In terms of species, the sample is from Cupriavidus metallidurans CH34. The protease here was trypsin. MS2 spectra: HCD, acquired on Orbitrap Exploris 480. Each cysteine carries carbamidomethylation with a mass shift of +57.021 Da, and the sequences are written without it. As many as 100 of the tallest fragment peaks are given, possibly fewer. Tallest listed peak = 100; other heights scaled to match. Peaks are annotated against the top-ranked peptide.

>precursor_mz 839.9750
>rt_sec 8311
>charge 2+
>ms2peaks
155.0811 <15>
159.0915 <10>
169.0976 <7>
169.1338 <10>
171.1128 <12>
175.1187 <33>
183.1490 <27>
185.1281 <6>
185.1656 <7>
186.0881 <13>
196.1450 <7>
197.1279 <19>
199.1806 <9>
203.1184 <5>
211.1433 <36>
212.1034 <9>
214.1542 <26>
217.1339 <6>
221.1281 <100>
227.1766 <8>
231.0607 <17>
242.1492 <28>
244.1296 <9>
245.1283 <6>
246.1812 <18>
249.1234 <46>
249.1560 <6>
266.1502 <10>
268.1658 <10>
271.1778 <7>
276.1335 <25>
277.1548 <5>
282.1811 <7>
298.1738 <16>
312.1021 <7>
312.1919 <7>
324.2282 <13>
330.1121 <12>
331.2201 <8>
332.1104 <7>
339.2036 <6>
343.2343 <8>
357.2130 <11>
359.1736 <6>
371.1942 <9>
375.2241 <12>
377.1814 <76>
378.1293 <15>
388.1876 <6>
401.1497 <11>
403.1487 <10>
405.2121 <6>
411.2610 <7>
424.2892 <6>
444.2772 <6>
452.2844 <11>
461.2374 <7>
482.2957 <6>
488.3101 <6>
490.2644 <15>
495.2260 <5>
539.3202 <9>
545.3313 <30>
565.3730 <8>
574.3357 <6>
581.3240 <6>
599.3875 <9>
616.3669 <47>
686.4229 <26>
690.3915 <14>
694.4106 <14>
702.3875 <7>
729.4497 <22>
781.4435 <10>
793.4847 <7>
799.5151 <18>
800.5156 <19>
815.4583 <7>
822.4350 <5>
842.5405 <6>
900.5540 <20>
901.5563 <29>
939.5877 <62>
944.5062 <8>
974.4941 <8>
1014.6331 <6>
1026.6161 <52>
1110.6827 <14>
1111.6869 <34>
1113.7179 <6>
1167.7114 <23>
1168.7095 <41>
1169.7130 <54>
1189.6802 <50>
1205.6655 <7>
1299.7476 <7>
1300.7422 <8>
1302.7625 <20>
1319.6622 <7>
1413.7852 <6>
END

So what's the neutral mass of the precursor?
The calculation (m/z − 1.00728) × 2 returns 1677.935 Da.

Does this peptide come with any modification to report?
None.

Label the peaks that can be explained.
y2 +VK = 246.1812; y3 +E = 375.2241; y4 +I = 488.3101; y5 +G = 545.3313; y6 +A = 616.3669; y7 +I = 729.4497; y8 +L = 842.5405; y9 +P = 939.5877; y10 +S = 1026.6161; y11 +Y = 1189.6802; y12 +L = 1302.7625; b2 +TF = 249.1234; b3 +Q = 377.1814; b4 +L = 490.2644; y3-H2O = 357.2130; y13-NH3 = 1413.7852; b3-H2O = 359.1736; a2 = 221.1281; int IAG = 242.1492; int SPL = 298.1738; int PLI = 324.2282; int AGIE = 371.1942; int QLY = 405.2121; int SPLI = 411.2610; int PLIAG = 452.2844; int LYSP = 461.2374; int PLIAGI = 565.3730

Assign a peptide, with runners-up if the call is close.
#1 TFQLYSPLIAGIEVK	0.99

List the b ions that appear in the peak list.
b2, b3 and b4.

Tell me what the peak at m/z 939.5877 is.
m/z 939.5877 is identified as y9, representing the last 9 residues (PLIAGIEVK), charge 1+.